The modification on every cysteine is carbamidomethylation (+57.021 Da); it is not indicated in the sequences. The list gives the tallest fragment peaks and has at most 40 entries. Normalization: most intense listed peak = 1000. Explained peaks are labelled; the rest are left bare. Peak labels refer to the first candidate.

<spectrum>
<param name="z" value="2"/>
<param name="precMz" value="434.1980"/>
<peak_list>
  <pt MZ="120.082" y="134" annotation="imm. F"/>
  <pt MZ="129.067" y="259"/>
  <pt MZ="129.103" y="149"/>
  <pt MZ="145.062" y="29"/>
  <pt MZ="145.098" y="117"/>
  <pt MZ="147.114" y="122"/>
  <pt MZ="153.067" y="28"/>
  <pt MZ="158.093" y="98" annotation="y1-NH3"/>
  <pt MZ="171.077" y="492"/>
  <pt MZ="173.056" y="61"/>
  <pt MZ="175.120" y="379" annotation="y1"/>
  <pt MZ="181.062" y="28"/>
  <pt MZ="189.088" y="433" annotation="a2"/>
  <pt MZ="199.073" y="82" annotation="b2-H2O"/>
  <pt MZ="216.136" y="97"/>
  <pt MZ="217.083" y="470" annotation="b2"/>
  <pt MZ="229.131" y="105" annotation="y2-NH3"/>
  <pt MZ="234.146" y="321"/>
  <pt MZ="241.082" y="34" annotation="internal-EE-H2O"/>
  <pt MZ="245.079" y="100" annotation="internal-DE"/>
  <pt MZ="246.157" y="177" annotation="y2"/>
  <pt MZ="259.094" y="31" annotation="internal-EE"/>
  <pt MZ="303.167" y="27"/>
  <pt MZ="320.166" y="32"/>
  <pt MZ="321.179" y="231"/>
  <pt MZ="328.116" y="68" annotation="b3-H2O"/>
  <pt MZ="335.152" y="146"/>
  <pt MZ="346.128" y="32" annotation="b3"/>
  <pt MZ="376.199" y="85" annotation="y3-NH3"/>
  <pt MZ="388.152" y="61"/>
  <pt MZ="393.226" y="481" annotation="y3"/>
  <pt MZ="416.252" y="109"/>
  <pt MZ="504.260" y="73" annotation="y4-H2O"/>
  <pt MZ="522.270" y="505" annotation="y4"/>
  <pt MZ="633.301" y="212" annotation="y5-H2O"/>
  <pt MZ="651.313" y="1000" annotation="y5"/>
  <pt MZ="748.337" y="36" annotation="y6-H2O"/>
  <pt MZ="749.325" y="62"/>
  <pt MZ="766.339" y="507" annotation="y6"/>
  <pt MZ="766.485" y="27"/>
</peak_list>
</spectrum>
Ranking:
  TDEEFAR: firm, 99%
Calculated monoisotopic mass: 866.3770 Da | Precursor mass error: +5.1 ppm | Share of listed intensity explained: 68% | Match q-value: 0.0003 | Observed mass: 866.381 Da | Order taken from the database: none

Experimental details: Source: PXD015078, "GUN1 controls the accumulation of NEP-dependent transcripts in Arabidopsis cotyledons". This one is from Arabidopsis thaliana. The protease here was trypsin. Analysis was carried out on Q Exactive.